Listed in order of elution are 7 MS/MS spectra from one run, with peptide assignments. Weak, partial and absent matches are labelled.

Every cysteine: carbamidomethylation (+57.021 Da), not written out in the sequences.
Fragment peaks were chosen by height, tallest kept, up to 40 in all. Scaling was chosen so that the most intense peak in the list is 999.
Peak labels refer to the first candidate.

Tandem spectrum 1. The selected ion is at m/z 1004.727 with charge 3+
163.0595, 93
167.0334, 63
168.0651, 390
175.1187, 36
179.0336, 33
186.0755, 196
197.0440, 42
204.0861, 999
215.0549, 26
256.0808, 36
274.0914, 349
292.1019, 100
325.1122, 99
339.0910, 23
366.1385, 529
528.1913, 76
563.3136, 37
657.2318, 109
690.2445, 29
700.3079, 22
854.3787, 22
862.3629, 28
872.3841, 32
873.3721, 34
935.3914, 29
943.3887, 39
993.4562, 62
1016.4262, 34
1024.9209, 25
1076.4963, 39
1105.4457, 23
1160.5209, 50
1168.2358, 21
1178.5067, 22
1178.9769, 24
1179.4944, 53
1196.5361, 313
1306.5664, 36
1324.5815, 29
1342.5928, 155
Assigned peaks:
175.1187: y1 +R
563.3136: y5
168.0651: HexNAc-2H2O oxonium
186.0755: HexNAc-H2O oxonium
204.0861: HexNAc oxonium
274.0914: NeuAc-H2O oxonium
292.1019: NeuAc oxonium
366.1385: HexHexNAc oxonium
528.1913: Hex2HexNAc oxonium
657.2318: HexHexNAcNeuAc oxonium
700.3079: Y2^2+
862.3629: Y4^2+
943.3887: Y5^2+
993.4562: Y0
1196.5361: Y1
1342.5928: Y1+Fuc
Possible sequences:
* N(+2018.71)NSDISSTR [90%]
PTMs: an N-glycan of composition HexNAc3Hex6Fuc1NeuAc1 on N1 | Monoisotopic mass: 3011.1607 Da

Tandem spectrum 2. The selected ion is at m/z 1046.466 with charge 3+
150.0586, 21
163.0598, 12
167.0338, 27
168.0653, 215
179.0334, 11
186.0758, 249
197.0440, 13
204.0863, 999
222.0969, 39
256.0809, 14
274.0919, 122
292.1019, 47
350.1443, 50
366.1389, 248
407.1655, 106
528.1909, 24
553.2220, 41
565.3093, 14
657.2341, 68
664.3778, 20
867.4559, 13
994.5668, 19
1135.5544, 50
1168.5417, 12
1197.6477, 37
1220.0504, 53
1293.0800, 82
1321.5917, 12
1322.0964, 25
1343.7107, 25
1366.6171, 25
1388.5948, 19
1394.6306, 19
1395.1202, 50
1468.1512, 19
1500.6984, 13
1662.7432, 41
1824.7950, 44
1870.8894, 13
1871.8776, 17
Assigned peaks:
565.3093: b5
664.3778: b6 +V
168.0653: HexNAc-2H2O oxonium
186.0758: HexNAc-H2O oxonium
204.0863: HexNAc oxonium
366.1389: HexHexNAc oxonium
528.1909: Hex2HexNAc oxonium
994.5668: Y0
1197.6477: Y1
1343.7107: Y1+Fuc
Possible sequences:
* NVTLHVPSK carrying about 2143 Da of N-glycan of unsettled composition [90%]

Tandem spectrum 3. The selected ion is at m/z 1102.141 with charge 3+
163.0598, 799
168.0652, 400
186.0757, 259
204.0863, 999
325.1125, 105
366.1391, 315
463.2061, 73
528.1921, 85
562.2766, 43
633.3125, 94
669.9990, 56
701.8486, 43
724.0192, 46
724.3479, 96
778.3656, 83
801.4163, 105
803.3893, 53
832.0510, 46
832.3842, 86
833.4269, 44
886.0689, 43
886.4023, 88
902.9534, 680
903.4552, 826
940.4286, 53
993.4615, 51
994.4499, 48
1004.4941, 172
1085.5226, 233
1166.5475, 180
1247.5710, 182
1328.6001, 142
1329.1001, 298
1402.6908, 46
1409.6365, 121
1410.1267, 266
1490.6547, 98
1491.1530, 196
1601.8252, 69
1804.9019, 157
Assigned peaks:
463.2061: y3 +CQR
562.2766: y4 +V
633.3125: y5 +A
833.4269: y7 +SI
993.4615: y8 +C
1402.6908: y12
701.8486: y12^2+
168.0652: HexNAc-2H2O oxonium
186.0757: HexNAc-H2O oxonium
204.0863: HexNAc oxonium
366.1391: HexHexNAc oxonium
528.1921: Hex2HexNAc oxonium
669.9990: Y2^3+
724.0192: Y3^3+
801.4163: Y0^2+
832.0510: Y5^3+
902.9534: Y1^2+
1004.4941: Y2^2+
1085.5226: Y3^2+
1166.5475: Y4^2+
1247.5710: Y5^2+
1601.8252: Y0
1804.9019: Y1
724.3479: Y3^3+ M+1
832.3842: Y5^3+ M+1
903.4552: Y1^2+ M+1
Possible sequences:
* KAPVVN(+1702.58)CSIAVCQR [90%]
PTMs: an N-glycan of composition HexNAc2Hex8 on N6 | Monoisotopic mass: 3303.3991 Da

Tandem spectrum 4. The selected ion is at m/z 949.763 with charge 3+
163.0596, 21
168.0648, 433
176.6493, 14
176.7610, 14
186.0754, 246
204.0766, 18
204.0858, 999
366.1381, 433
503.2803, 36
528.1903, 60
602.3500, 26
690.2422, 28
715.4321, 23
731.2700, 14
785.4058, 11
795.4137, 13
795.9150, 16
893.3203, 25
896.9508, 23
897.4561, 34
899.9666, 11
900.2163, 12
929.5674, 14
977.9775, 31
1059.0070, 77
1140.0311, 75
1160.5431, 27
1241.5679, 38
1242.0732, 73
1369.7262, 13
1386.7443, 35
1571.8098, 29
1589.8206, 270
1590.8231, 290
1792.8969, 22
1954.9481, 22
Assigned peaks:
503.2803: y4
602.3500: y5 +V
715.4321: y6 +L
929.5674: y8 +TL
785.4058: b7
168.0648: HexNAc-2H2O oxonium
186.0754: HexNAc-H2O oxonium
204.0858: HexNAc oxonium
366.1381: HexHexNAc oxonium
528.1903: Hex2HexNAc oxonium
795.4137: Y1^2+
896.9508: Y2^2+
977.9775: Y3^2+
1059.0070: Y4^2+
1140.0311: Y5^2+
1386.7443: Y0
1589.8206: Y1
1792.8969: Y2
1954.9481: Y3
795.9150: Y1^2+ M+1
897.4561: Y2^2+ M+1
1590.8231: Y1 M+1
Possible sequences:
* EVN(+1460.53)DTLLVNELK [90%]
PTMs: an N-glycan of composition HexNAc4Hex4 on N3 | Monoisotopic mass: 2846.2690 Da

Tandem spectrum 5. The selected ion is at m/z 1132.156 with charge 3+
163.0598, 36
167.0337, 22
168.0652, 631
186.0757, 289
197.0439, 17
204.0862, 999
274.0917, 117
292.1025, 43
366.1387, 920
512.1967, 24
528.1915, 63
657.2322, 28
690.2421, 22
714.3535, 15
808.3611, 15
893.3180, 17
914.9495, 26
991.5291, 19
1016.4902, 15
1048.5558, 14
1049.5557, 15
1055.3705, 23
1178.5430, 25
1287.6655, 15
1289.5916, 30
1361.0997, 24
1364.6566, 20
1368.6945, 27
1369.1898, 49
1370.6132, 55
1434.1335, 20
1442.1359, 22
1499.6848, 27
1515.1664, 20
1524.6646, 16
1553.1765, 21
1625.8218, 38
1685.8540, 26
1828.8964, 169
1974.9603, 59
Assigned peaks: nothing assigned
Possible sequences: unknown

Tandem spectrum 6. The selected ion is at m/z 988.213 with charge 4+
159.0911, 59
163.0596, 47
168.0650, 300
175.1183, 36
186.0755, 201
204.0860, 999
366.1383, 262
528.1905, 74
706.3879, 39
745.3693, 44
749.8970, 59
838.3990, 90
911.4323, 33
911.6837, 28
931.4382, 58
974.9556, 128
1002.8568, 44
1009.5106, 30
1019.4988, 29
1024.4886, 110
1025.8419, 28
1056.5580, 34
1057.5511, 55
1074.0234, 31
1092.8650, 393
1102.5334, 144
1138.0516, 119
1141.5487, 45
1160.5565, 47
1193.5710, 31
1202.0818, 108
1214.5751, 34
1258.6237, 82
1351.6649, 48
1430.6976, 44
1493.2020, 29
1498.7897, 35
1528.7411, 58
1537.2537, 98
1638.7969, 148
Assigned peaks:
175.1183: y1 +R
706.3879: y6
745.3693: y13^2+
838.3990: y15^2+ +GE
931.4382: y16^2+ +W
974.9556: y17^2+ +S
1024.4886: y18^2+ +V
1074.0234: y19^2+ +V
1102.5334: y20^2+ +G
1138.0516: y21^2+ +A
1202.0818: y22^2+ +Q
1258.6237: y23^2+ +L
1351.6649: y24^2+ +W
1430.6976: y26^2+ +GT
1056.5580: y9-NH3
1193.5710: y22-NH3^2+
1009.5106: b10-NH3
168.0650: HexNAc-2H2O oxonium
186.0755: HexNAc-H2O oxonium
204.0860: HexNAc oxonium
366.1383: HexHexNAc oxonium
528.1905: Hex2HexNAc oxonium
1092.8650: Y1^3+
1141.5487: Y1+Fuc^3+
1160.5565: Y2^3+
1214.5751: Y3^3+
1537.2537: Y0^2+
1638.7969: Y1^2+
159.0911: imm. W
Possible sequences:
* VN(+876.32)GTWLQAGVVSWGEGCAQPNRPGIYTR [90%]
PTMs: an N-glycan of composition HexNAc2Hex2Fuc1 on N2 | Monoisotopic mass: 3948.8211 Da

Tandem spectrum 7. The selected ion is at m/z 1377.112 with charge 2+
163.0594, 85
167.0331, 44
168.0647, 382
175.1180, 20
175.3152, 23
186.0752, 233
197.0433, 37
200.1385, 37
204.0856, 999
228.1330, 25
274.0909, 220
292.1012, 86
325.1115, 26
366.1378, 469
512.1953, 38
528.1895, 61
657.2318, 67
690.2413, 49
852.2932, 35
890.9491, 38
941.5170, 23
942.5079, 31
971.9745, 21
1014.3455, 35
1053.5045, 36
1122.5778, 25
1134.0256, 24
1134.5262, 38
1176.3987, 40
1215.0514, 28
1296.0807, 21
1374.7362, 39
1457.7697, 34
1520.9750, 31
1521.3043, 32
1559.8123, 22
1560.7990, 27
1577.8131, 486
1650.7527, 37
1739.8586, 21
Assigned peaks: nothing assigned
Possible sequences: no reliable match

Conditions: The protein sample was treated with trypsin for digestion. The experiment used HCD for fragmentation.